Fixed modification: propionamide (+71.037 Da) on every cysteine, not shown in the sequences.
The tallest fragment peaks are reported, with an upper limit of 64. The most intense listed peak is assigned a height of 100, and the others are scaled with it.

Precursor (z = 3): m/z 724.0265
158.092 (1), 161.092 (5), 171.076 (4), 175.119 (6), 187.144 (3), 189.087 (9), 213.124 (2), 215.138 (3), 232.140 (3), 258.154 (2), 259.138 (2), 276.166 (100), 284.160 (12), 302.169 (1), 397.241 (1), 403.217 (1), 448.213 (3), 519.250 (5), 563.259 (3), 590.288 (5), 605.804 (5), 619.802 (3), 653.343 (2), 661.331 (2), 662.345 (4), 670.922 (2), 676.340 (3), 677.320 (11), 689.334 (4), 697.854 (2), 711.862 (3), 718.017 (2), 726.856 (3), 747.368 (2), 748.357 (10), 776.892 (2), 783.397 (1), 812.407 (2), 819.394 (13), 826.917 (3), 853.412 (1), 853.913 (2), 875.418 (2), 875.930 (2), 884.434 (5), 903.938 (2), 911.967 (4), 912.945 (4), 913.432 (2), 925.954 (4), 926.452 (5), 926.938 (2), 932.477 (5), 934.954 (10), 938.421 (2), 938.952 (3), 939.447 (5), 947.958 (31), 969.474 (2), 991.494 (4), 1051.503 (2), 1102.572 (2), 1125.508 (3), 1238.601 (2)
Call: no confident match

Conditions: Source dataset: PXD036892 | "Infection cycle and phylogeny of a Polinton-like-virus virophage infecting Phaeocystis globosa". Sample details: method: Q Exactive HF. Digestion: trypsin. Fragmentation | HCD.